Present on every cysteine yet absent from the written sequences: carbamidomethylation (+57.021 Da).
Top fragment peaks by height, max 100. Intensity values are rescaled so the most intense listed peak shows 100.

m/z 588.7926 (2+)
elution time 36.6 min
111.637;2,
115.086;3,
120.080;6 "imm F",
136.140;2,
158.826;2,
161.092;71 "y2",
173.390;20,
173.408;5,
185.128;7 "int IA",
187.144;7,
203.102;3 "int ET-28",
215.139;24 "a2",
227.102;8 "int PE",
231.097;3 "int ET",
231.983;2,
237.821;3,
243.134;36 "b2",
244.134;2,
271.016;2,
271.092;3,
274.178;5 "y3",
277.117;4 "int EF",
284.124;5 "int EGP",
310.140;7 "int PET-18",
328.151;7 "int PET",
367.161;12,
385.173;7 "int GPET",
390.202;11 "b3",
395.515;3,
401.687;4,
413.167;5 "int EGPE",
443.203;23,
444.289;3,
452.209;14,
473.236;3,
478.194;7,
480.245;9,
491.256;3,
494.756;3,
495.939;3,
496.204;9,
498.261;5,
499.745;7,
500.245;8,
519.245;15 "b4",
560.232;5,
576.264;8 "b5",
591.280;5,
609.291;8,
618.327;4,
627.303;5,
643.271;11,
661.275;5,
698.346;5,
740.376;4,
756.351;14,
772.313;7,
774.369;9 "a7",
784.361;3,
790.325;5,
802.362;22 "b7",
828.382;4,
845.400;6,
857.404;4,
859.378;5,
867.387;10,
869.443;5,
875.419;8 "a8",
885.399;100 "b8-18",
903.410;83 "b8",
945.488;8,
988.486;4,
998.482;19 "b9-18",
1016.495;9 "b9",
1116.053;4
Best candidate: IEFEGPETIAA
Certainty: near certain, 99%
Modified residues: none | Formula: C53H81N11O19 | Calculated monoisotopic mass: 1175.5710 Da | Error: -0.3 ppm | Bond coverage: 7 of 10 | Taxon: Ferrimicrobium acidiphilum | Cleavage: one end was not made by the enzyme | Stretches of unproven order: I1-E2, P6-E7

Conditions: The sample was obtained from Ferrimicrobium acidiphilum DSM 19497. Recorded for this sample: run type: fraction series; strain: DSM 19497; material: cells; fraction: basic reverse phase fraction 05. Enzyme: trypsin. Instrument: Orbitrap Fusion, HCD.